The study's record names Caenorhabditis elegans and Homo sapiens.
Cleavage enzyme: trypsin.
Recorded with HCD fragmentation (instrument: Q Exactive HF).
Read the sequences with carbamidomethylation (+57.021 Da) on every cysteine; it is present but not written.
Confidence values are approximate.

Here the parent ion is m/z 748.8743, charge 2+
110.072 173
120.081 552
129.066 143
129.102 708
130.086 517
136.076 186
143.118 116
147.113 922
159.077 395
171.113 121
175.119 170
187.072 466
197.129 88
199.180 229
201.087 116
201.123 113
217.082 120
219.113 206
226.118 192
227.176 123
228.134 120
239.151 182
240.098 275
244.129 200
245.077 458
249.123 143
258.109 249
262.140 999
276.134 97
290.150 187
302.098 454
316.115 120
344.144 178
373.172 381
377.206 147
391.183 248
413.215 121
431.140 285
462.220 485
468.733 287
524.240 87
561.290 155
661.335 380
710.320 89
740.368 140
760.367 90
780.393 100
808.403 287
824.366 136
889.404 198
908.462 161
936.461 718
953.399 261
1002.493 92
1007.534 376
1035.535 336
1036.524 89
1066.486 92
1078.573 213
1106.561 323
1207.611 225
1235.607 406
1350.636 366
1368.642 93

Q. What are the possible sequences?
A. VREFEFQVAEDK
Chance of being right: 0.99
Alternatives: none

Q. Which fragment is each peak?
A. 147.113 = y1, 262.140 = y2, 391.183 = y3, 462.220 = y4, 561.290 = y5, 661.335 = b5, 808.403 = b6, 936.461 = b7, 468.733 = b7(2+), 1035.535 = b8, 1106.561 = b9, 1235.607 = b10, 1350.636 = b11, 129.102 = y1-18, 130.086 = y1-17, 244.129 = y2-18, 373.172 = y3-18, 239.151 = b2-17, 908.462 = a7, 1007.534 = a8, 1078.573 = a9, 1207.611 = a10, 740.368 = prec-17(2+), 143.118 = int VA-28, 171.113 = int VA, 201.087 = int AE, 217.082 = int ED-28, 228.134 = int QV, 245.077 = int ED, 276.134 = int FQ, 316.115 = int AED, 120.081 = F immonium